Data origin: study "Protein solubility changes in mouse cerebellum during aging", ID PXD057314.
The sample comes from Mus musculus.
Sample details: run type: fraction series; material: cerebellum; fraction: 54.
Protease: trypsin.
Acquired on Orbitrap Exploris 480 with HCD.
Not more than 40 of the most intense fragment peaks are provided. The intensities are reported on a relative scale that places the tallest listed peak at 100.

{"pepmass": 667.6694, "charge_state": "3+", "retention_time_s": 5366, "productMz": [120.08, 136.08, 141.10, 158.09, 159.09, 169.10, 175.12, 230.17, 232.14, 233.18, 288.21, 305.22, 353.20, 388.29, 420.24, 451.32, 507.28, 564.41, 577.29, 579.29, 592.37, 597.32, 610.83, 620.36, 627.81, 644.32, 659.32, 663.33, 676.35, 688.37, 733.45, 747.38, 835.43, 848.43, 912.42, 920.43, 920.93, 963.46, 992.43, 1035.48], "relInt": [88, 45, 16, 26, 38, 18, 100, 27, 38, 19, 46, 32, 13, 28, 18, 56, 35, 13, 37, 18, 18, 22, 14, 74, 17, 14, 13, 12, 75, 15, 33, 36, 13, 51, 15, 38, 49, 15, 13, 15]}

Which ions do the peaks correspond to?
175.12: y1 +R, 232.14: y2 +G, 579.29: y5 +AFE, 676.35: y6 +P, 747.38: y7 +A, 848.43: y8 +T, 963.46: y9 +D, 353.20: b3++ +[TMTpro]-RDE, 577.29: b6++ +FWD, 627.81: b7++ +T, 663.33: b8++ +A, 158.09: y1-NH3, 659.32: y6-NH3, 688.37: b3-NH3, 835.43: b4-NH3, 141.10: int(AP-CO), 169.10: int(AP), 120.08: imm. F, 159.09: imm. W, 305.22: intact tag

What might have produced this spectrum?
1. [TMTpro]-RDEFWDTAPAFEGR	secure

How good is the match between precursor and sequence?
By calculation the m/z is 667.6644, which means an error of +7.5 ppm.

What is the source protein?
Ubiquitin domain-containing protein 1 (Ubtd1, Q91WB7), residues 51 to 64; it is shared, with other genes numbering 1.

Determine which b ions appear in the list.
b3, b6, b7 and b8.

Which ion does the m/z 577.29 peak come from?
That peak, m/z 577.29, is b6++: the first 6 residues (RDEFWD), charge 2+.